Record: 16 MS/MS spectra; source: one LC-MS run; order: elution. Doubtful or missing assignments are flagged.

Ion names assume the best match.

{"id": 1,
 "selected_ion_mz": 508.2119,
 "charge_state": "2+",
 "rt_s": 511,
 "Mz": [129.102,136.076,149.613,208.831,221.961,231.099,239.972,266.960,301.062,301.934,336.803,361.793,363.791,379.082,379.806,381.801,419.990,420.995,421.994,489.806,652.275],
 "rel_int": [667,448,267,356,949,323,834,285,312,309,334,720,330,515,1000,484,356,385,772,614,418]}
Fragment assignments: no assignments
Sequence: no peptide assigned

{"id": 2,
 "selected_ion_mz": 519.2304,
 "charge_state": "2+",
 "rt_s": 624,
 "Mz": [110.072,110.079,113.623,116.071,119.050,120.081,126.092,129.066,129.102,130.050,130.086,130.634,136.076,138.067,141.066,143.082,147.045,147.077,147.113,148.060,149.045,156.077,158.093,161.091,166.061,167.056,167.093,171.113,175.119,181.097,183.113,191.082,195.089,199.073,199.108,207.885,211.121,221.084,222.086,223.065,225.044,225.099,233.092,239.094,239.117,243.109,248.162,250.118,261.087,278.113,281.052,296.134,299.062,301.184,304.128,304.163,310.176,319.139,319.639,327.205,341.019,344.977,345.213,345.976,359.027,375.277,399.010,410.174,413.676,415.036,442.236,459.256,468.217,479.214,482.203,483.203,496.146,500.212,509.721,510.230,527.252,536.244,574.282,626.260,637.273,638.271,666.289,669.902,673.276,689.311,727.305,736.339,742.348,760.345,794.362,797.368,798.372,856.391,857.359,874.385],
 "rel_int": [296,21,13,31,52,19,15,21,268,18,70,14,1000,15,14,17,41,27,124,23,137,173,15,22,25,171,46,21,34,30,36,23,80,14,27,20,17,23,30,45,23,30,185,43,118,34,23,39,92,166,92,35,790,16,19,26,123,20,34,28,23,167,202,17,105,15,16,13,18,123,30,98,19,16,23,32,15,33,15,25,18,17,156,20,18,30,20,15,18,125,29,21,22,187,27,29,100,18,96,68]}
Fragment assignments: no assignments
Sequence: no confident match

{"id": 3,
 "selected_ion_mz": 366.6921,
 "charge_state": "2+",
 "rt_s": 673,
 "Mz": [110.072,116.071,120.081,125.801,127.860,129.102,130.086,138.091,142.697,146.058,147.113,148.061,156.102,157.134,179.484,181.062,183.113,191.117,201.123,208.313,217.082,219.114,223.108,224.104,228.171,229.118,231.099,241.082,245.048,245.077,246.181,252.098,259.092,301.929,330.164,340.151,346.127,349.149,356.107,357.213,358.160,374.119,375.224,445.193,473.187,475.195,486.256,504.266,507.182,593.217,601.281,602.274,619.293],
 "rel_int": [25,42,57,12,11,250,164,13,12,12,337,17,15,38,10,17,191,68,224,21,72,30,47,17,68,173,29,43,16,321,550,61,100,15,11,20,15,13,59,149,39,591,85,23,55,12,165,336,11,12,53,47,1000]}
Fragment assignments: a2 = 201.123, b2 = 229.118, a3 = 330.164, b3-18 = 340.151, y4-18 = 357.213, b3 = 358.160, y4 = 375.224, y5-18 = 486.256, y5 = 504.266, b6 = 601.281
Sequence: DLEGVSL
Estimated probability: 0.40
Lower-ranked matches: none

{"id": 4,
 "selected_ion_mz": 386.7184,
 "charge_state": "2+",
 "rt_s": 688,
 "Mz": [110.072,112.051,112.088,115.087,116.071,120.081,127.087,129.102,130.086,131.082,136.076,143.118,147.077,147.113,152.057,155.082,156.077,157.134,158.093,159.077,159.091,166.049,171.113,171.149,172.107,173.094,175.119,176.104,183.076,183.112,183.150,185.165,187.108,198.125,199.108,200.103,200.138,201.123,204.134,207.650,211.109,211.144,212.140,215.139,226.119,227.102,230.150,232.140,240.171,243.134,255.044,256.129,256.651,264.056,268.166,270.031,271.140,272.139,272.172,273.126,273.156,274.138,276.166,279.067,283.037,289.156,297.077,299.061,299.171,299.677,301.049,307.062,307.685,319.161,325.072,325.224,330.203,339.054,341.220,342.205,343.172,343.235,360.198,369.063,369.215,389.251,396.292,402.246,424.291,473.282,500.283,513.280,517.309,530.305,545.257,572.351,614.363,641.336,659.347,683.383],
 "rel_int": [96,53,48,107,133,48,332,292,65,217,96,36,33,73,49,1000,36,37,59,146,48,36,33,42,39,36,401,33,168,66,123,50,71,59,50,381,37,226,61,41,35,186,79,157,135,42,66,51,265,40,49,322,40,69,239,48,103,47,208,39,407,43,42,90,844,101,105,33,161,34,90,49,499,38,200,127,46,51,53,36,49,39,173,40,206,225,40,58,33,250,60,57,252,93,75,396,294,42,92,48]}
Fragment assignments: R-17 immonium = 112.088, a2 = 131.082, y1-17 = 158.093, b2 = 159.077, y1 = 175.119, b3 = 256.129, y2 = 276.166, y5-17^2 = 299.171, y5^2 = 307.685, y3 = 389.251, y4-17 = 500.283, y4 = 517.309, y5 = 614.363
Sequence: SAPQITR
Estimated probability: 0.75
Lower-ranked matches: none

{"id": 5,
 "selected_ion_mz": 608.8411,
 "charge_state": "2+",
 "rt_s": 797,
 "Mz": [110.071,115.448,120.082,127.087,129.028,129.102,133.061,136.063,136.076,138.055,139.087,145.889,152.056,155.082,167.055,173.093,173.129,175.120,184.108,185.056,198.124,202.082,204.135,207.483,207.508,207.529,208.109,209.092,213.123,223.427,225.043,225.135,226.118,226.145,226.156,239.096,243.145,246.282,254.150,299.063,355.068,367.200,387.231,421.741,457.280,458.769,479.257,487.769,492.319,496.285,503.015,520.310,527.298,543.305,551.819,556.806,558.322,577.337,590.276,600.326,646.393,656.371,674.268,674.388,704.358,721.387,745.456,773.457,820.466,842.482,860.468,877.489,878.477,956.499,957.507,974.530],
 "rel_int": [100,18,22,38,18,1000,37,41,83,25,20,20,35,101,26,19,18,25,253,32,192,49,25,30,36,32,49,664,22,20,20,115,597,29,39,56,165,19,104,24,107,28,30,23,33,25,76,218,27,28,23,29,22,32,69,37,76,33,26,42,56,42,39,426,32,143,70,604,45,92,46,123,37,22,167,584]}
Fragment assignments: no assignments
Sequence: no peptide assigned

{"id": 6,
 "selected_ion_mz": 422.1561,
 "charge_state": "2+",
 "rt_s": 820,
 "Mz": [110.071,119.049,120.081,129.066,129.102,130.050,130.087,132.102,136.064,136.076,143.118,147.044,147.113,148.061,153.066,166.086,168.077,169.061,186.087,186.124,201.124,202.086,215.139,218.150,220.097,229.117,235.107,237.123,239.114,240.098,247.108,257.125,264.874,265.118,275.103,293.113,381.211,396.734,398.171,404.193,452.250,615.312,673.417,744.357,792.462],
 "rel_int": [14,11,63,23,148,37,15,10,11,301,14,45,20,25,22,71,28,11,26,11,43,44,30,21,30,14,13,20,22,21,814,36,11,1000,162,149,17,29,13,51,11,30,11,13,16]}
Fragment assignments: no assignments
Sequence: no confident match

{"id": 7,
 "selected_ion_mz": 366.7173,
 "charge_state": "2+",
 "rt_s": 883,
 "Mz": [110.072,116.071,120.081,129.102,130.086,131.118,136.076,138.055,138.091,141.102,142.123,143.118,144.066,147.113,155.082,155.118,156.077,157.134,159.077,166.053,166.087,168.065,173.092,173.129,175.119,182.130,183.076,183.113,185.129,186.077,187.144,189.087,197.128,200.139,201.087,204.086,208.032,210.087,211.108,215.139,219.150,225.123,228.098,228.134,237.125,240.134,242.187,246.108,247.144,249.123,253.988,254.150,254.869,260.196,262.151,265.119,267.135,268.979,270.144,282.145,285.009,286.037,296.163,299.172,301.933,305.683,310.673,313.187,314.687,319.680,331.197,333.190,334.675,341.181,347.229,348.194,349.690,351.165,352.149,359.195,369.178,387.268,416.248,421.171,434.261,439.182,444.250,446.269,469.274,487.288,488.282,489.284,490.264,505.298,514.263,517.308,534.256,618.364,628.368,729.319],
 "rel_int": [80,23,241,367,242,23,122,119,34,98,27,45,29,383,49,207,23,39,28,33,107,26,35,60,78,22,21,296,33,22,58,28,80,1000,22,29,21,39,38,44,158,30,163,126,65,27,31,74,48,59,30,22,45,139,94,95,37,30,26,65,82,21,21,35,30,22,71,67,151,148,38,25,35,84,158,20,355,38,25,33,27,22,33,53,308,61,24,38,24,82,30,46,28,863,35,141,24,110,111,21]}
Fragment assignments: y1-18 = 129.102, y1-17 = 130.086, y1 = 147.113, a2 = 200.139, b2-17 = 211.108, ASS-18 internal = 228.098, b2 = 228.134, y2-18 = 242.187, ASS internal = 246.108, y2 = 260.196, b3-17 = 282.145, b3 = 299.172, y3 = 347.229, LASS internal = 359.195, b4-17 = 369.178, y4-18 = 416.248, y4 = 434.261, y5-18 = 487.288, y5 = 505.298
Sequence: NLASSIK
Estimated probability: 0.80
Lower-ranked matches: none

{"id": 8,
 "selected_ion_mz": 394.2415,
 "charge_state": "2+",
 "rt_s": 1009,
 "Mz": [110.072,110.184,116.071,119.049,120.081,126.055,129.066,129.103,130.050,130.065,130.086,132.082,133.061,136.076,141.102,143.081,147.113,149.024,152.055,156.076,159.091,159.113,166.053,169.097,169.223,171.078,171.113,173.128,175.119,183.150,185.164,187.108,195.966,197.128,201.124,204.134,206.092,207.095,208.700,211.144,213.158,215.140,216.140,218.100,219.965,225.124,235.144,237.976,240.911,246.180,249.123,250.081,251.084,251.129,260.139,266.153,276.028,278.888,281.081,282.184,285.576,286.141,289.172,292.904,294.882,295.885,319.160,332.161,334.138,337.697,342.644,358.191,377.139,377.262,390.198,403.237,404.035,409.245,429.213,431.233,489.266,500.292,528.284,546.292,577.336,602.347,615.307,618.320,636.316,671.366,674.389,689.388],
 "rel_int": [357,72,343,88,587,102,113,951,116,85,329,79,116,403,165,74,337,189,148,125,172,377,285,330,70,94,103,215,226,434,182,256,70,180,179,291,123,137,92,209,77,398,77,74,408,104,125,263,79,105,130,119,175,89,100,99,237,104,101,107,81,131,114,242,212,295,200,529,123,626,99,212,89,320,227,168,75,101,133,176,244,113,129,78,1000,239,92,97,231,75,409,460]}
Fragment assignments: y1-18 = 129.103, y1-17 = 130.086, y1 = 147.113, a2 = 183.150, b2 = 211.144, y2 = 246.180, b3 = 282.184, y5^2 = 289.172, AM[Oxidation]L internal = 332.161, y6^2 = 337.697, b4 = 429.213, AM[Oxidation]LV internal = 431.233, y4-17 = 489.266, PAM[Oxidation]LV internal = 528.284, y5 = 577.336, y6 = 674.389
Sequence: LPAM[Oxidation]LVK
Estimated probability: 0.55
Lower-ranked matches: IPM[Oxidation]LLGK (0.20)
More than one sequence is compatible with the scan.

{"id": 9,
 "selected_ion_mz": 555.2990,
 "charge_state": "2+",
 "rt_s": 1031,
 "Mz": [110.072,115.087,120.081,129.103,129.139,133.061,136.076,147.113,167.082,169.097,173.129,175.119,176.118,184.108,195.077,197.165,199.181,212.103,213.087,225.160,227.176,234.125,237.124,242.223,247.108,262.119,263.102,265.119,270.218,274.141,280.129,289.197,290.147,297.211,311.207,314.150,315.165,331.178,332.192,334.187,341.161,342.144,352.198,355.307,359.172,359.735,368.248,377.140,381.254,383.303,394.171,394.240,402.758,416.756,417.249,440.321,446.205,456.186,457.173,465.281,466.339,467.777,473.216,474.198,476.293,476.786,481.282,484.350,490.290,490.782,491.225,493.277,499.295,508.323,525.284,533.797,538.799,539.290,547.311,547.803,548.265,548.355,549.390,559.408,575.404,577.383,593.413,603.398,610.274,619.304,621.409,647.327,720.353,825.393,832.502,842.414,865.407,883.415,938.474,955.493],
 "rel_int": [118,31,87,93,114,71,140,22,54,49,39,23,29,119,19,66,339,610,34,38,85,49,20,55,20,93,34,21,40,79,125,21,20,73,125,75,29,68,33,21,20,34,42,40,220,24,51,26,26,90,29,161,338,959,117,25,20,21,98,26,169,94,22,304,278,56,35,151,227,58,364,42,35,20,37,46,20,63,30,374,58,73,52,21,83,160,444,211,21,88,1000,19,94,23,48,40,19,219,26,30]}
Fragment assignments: y1-18 = 129.103, Y immonium = 136.076, y1 = 147.113, a2 = 199.181, b2 = 227.176, y3-17 = 315.165, y3 = 332.192, y5 = 548.265, y6 = 619.304, y7 = 720.353, y8-18 = 865.407, y8 = 883.415
Sequence: LIYTASEQGK
Estimated probability: 0.85
Lower-ranked matches: none
Precursor mass error: +6.3 ppm
Cleavages seen: 6 of 9
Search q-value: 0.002

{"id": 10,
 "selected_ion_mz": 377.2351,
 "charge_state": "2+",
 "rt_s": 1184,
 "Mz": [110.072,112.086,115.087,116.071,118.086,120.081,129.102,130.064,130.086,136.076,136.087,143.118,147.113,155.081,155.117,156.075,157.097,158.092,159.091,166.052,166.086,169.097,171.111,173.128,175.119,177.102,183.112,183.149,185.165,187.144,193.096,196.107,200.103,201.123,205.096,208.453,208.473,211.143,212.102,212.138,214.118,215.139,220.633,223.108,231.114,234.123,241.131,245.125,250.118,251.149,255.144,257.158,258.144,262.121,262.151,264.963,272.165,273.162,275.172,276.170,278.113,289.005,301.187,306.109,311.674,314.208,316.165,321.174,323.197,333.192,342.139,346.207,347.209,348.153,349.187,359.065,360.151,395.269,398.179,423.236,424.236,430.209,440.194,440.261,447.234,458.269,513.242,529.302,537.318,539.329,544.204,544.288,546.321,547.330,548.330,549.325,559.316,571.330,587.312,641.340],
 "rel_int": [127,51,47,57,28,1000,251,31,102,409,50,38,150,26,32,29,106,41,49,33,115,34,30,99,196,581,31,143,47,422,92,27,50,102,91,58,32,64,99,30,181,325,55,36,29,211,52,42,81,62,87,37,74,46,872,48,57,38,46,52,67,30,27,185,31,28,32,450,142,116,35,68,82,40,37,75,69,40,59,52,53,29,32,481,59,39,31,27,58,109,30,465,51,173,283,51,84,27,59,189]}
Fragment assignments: no assignments
Sequence: unknown

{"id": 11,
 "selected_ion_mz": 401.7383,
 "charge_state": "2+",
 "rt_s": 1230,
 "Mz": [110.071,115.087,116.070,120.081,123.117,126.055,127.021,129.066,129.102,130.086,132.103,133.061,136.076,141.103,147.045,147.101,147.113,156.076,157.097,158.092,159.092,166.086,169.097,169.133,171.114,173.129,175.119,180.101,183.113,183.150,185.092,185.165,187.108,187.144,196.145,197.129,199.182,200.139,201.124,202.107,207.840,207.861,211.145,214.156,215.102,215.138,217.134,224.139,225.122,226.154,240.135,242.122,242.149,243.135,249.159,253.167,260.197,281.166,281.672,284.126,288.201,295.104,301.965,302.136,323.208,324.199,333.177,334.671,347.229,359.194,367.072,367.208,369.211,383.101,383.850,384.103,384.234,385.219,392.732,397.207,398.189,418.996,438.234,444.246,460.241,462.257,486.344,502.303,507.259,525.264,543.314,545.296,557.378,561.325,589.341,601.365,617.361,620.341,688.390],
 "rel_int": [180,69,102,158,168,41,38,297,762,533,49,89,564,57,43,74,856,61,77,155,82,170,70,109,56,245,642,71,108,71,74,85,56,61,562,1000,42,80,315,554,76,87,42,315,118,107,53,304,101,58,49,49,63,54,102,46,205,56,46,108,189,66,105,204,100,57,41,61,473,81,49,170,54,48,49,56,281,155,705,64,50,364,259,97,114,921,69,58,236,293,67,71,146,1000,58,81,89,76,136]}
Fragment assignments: y1-18 = 129.102, y1-17 = 130.086, y1 = 147.113, a2 = 214.156, b2-18 = 224.139, b2-17 = 225.122, b2 = 242.149, y2 = 260.197, y5^2 = 281.166, VDS-18 internal = 284.126, VDS internal = 302.136, b3-18 = 323.208, y3 = 347.229, precursor-18^2 = 392.732, b4-18 = 438.234, y4-18 = 444.246, y4 = 462.257, b5-18 = 525.264, y5-18 = 543.314, y5 = 561.325
Sequence: QIVDSLK
Estimated probability: 0.85
Lower-ranked matches: none
Precursor mass error: +3.0 ppm
Cleavages seen: 5 of 6
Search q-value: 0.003

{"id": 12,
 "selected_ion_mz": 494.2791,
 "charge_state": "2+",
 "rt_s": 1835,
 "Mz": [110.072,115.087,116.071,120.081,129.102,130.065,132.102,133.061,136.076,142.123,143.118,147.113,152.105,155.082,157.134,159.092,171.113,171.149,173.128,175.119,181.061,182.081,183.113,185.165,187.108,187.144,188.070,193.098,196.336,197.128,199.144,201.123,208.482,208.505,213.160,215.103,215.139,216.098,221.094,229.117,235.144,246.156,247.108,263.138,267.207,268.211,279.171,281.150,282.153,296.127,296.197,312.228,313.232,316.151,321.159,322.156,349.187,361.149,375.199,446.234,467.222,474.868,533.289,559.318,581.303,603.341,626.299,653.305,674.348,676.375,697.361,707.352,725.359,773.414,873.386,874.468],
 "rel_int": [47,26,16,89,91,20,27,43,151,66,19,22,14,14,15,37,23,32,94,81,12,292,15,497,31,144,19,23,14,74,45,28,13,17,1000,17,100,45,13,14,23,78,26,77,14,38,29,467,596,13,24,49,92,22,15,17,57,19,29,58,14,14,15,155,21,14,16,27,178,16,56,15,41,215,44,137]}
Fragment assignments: y1 = 175.119, a2 = 187.144, b2-18 = 197.128, b2 = 215.139, y2 = 246.156, b3-18 = 296.197, TVD internal = 316.151, y3 = 375.199, y4 = 446.234, y5 = 559.318, y6 = 674.348, y7 = 773.414, y8 = 874.468
Sequence: ITVDLAEAR
Estimated probability: 0.99
Lower-ranked matches: none
Precursor mass error: +4.0 ppm
Cleavages seen: 8 of 8
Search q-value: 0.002

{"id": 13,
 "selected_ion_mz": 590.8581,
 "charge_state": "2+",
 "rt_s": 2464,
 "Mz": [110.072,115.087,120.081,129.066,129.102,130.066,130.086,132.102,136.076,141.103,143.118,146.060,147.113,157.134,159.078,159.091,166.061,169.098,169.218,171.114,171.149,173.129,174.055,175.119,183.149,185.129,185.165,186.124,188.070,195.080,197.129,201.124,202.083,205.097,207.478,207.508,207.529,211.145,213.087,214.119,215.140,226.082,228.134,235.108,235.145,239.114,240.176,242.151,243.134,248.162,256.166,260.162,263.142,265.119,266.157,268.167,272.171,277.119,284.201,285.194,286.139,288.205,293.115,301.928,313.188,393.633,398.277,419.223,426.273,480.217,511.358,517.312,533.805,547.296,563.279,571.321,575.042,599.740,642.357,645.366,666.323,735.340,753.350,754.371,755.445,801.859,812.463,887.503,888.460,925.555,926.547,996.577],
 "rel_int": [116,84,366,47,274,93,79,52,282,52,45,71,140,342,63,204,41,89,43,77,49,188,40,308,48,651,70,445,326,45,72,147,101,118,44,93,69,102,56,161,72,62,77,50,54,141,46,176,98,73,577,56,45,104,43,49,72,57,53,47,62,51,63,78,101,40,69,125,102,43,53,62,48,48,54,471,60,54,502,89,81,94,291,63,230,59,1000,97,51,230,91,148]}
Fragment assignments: a2 = 157.134, y1 = 175.119, b2 = 185.129, ALG internal = 242.151, b3 = 256.166, PAV internal = 268.167, AALG internal = 313.188, a5 = 398.277, b5 = 426.273, y5 = 571.321, y6 = 642.357, y7 = 755.445, y8 = 812.463, y9 = 925.555, y10 = 996.577
Sequence: LAALGLAPAVER
Estimated probability: 0.98
Lower-ranked matches: none
Precursor mass error: +3.5 ppm
Cleavages seen: 7 of 11
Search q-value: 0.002

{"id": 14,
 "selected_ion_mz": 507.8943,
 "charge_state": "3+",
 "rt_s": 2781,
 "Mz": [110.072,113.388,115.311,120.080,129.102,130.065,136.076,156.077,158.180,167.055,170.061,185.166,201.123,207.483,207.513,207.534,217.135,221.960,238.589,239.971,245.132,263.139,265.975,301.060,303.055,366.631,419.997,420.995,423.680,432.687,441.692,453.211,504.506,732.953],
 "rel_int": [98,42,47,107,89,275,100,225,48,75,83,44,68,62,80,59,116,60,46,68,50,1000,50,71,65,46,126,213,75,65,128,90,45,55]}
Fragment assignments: no assignments
Sequence: no peptide assigned

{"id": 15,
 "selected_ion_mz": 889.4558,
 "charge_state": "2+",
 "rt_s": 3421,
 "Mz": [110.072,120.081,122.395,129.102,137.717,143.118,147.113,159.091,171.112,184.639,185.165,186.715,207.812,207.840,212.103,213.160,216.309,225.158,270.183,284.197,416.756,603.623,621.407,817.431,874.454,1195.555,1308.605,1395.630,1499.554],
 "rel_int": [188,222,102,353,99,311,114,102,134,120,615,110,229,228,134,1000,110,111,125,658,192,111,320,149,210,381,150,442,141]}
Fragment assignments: no assignments
Sequence: unassigned

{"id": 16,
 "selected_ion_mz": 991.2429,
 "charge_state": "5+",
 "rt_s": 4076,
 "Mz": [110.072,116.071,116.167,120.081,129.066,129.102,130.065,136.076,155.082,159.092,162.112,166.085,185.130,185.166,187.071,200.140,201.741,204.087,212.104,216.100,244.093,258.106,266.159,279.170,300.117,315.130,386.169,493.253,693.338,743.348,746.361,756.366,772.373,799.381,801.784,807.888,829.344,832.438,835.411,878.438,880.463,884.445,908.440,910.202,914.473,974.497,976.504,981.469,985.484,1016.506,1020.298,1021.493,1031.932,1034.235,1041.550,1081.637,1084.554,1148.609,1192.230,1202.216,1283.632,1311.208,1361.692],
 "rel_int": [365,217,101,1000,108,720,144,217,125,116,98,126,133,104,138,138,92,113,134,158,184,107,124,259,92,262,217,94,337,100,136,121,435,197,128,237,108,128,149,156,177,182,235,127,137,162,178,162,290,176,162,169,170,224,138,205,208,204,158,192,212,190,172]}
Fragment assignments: no assignments
Sequence: unassigned

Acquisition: Peptides were produced with trypsin as the protease. The mass spectrometer used was Q Exactive, with HCD as the fragmentation method.